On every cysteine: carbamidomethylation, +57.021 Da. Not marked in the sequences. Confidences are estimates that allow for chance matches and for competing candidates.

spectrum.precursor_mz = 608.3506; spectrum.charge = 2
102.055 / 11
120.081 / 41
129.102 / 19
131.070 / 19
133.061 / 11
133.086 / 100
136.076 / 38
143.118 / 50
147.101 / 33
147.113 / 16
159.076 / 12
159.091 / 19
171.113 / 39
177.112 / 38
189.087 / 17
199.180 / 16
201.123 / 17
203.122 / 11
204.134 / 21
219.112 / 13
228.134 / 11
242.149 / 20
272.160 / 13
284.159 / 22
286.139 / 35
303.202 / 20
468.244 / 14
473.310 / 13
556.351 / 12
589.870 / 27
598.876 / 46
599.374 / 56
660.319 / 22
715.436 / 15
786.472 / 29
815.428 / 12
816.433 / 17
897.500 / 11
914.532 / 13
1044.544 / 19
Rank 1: STLQALEGIVGK (prob. 99%)
Modified residues: none; Elemental formula: C53H94N14O18; Calculated monoisotopic mass: 1214.6871 Da; Precursor neutral mass: 1214.687 Da; Order taken from the database: S1-T2, L6-E7, G8-I9
Fragment matches:
ion	m/z
y8	786.472
b3-H2O	284.159
y2	204.134
y3	303.202
y1-H2O	129.102
b2	189.087
y1	147.113
y7	715.436
y5	473.310
y9	914.532
y9-NH3	897.500
immonium E	102.055

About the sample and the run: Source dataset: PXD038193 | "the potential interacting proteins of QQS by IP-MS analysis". The sample was taken from Arabidopsis thaliana. The study looks for proteins that interact with QQS in Arabidopsis anthers at flower stages 12-15. Anthers from plants overexpressing tagged QQS (35S:QQS-Flag or 35S:QQS-GFP) and from wild type were immunoprecipitated with anti-FLAG or anti-GFP and analysed by MS. Wild type serves as the background control for each tag. Sample details: material: anthers; time: flower stage 12-15; genotype: QQS overexpression (35S:QQS-GFP); extract: anti-GFP immunoprecipitation. The digestion used trypsin. The peptide ions were fragmented by HCD; the mass spectrometer was LTQ.